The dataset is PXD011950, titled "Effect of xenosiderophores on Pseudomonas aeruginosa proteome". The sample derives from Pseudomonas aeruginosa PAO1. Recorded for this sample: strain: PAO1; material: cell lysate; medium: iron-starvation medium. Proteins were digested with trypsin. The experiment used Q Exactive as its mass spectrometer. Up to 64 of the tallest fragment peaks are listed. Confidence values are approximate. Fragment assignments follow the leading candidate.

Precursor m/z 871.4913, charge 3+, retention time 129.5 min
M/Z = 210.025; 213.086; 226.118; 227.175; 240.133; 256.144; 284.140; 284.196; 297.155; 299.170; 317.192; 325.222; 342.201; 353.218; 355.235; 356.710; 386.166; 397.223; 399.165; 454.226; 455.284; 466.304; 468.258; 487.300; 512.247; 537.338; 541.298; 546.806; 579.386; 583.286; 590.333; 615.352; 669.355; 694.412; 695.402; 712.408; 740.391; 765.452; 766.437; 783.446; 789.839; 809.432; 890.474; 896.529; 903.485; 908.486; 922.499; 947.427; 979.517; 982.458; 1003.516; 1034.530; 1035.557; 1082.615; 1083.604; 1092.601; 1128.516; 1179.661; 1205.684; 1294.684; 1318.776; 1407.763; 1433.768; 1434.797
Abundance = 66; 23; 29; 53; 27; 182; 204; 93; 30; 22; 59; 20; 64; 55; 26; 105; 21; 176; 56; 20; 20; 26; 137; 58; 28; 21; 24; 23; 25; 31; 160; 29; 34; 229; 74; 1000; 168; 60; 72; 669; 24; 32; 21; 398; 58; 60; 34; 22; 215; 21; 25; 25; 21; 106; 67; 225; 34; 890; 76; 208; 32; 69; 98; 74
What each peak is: y3 317.192, y5 487.300, y6 615.352, y7 712.408, y7++ 356.710, y8 783.446, y9 896.529, y10 1082.615, y11 1179.661, y11++ 590.333, y12 1294.684, y13 1407.763, b3 284.196, b4 355.235, b6 541.298, b7 669.355, b8 740.391, b10 908.486, b11 979.517, b12 1092.601, b13 1205.684, b14 1318.776, b10-H2O 890.474, int. DP 213.086, int. PQ 226.118, int. LL 227.175, int. APA 240.133, int. PW-CO 256.144, int. PW 284.140, int. QAP 297.155, int. QAV 299.170, int. LLD 342.201, int. PAAL 353.218, int. AGEQ 386.166, int. PWL 397.223, int. DPW 399.165, int. LLLD 455.284, int. PAALL 466.304, int. PWLA 468.258, int. LDPW 512.247, int. PAALLL 579.386
Sequence: GLLAGEQAPAALLLDPWLAPQAVAAR
P(correct): 99%
Mods: none; Calculated monoisotopic mass: 2611.4486 Da; Mass error: +1.3 ppm; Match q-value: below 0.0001; Protein: Pyochelin synthetase PchE (pchE, G3XCV2); Protein positions: 1079-1104; Organism: Pseudomonas aeruginosa; Neutral mass: 2611.452 Da; Order not fixed by the main ion series: G1-L3, G5-E6, P9-A10, A22-V23, A24-R26